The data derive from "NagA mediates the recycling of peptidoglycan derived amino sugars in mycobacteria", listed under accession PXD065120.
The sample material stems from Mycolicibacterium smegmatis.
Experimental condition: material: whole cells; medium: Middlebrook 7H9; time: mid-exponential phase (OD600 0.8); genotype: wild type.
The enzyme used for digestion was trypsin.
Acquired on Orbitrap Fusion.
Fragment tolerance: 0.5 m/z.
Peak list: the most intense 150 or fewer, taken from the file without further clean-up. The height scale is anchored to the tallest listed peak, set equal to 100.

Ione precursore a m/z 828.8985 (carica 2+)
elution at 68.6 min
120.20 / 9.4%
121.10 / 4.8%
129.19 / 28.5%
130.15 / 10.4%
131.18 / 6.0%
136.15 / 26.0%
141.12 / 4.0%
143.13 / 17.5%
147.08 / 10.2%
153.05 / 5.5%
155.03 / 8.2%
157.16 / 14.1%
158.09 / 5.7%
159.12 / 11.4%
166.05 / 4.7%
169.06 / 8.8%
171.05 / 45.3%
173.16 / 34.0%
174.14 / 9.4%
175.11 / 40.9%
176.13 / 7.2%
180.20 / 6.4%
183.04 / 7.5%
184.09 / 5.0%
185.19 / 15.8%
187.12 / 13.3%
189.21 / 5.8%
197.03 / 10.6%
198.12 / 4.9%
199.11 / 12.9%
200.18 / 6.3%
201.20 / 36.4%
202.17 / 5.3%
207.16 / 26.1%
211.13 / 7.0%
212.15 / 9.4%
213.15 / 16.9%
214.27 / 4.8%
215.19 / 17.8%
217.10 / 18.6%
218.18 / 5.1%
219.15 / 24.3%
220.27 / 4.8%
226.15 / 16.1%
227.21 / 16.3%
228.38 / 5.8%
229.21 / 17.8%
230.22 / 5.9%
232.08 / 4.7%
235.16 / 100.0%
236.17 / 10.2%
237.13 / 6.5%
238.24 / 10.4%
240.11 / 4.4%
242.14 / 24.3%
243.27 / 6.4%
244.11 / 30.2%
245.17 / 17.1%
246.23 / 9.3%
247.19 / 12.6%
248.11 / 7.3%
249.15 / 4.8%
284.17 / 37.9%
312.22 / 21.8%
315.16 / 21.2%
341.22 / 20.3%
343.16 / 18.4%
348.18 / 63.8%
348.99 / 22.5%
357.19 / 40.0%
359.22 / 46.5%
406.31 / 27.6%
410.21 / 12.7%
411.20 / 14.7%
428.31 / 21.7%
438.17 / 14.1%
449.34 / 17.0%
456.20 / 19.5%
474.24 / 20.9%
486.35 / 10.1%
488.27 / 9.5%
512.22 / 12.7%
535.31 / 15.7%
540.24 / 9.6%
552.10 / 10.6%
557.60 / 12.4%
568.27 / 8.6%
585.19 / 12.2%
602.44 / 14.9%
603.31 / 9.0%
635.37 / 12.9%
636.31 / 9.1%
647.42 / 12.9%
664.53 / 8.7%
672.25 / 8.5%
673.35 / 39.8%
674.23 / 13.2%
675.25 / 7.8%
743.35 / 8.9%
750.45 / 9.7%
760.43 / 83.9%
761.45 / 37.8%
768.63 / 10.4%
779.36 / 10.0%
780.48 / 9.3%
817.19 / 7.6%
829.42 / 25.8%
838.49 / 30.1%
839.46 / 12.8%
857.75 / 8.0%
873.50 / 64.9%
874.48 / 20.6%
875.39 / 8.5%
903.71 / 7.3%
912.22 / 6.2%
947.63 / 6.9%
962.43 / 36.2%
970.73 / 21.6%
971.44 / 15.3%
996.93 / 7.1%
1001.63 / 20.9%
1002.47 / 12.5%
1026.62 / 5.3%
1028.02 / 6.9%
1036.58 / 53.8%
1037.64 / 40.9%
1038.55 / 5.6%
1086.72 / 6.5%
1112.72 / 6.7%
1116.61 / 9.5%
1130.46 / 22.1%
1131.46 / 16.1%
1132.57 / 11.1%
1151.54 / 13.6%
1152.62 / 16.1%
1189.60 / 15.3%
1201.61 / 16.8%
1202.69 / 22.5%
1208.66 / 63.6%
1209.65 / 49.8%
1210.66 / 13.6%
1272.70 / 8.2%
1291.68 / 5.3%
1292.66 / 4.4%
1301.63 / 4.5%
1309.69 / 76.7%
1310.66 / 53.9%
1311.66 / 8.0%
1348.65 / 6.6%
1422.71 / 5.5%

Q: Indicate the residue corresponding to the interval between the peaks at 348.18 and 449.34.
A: The residue mass of threonine (T) is 101.05, which matches the gap of 101.16.

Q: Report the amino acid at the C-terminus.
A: Arginine (R).

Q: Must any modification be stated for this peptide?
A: Yes, the peptide has oxidation on M1.

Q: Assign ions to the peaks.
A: Y immonium = 136.15, y1-H2O = 157.16, y1 = 175.11, a2 = 207.16, b2-H2O = 217.10, b2 = 235.16, y3-H2O = 341.22, b3 = 348.18, y3 = 359.22, b4 = 449.34, y4 = 474.24, b5-H2O = 488.27, y5 = 602.44, y6 = 673.35, y6 isotope = 674.23, y7-NH3 = 743.35, y7 = 760.43, y7 isotope = 761.45, y8 = 873.50, y8 isotope = 874.48, y9 = 1036.58, y9 isotope = 1037.64, y10 = 1151.54, y11 = 1208.66, y11 isotope = 1209.65, y12-H2O = 1291.68, y12 = 1309.69, y12 isotope = 1310.66, y13 = 1422.71

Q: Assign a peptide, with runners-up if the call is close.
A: M[Oxidation]SLTGDYLSAQDALR - very strong

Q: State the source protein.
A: Enoyl-CoA hydratase, EchA16_2 (echA16, I7G714), residues 155 to 169 (other genes whose proteins hold it: 1).